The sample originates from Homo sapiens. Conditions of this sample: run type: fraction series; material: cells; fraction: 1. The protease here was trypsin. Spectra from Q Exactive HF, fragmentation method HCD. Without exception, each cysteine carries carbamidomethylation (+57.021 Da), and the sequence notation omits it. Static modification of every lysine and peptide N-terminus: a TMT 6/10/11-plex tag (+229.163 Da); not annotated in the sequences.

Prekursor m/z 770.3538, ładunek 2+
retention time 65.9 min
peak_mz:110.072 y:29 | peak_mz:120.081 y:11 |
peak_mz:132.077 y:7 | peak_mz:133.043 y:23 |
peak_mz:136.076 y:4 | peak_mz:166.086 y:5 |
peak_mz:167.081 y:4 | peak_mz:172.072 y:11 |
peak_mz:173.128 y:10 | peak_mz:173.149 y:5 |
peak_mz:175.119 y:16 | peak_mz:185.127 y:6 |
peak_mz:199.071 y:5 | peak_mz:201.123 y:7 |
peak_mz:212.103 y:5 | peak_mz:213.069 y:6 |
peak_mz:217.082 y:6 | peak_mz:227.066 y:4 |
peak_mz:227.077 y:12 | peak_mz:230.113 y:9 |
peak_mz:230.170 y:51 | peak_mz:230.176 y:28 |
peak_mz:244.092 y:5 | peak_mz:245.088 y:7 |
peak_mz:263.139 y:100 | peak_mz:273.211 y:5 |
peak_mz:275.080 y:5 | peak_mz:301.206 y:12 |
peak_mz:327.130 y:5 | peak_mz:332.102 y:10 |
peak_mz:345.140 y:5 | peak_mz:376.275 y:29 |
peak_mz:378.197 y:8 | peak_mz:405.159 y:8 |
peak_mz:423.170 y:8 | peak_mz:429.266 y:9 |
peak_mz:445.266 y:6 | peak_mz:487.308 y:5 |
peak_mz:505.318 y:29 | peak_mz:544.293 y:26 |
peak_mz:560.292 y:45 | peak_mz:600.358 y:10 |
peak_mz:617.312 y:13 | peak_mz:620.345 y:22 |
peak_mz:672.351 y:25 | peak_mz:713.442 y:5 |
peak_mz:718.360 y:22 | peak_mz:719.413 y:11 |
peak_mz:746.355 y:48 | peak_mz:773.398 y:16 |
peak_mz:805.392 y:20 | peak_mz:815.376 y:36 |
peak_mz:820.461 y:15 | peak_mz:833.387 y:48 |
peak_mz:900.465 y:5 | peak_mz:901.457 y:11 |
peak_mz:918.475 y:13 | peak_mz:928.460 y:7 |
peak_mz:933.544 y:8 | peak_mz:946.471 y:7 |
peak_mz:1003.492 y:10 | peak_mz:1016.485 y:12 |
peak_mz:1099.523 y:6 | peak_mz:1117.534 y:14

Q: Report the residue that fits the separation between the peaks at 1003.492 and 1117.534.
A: Gap: 114.042 | Match: asparagine (N) | Residue mass: 114.043

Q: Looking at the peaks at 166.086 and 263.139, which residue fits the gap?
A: They sit 97.053 apart, and that matches proline (P) (residue mass 97.053).

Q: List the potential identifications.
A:
1. AGSDGESIGNCPF 99%

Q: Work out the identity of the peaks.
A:
y1: 166.086
y2: 263.139
y3: 423.170
b1: 301.206
b3: 445.266
b4: 560.292
b5: 617.312
b6: 746.355
b7: 833.387
b8: 946.471
b9: 1003.492
b10: 1117.534
y3-H2O: 405.159
b7-H2O: 815.376
b8-H2O: 928.460
b10-H2O: 1099.523
a1: 273.211
a6: 718.360
a7: 805.392
a8: 918.475
GNC internal: 332.102
immonium F: 120.081
immonium C(cam): 133.043
cleaved tag: 230.170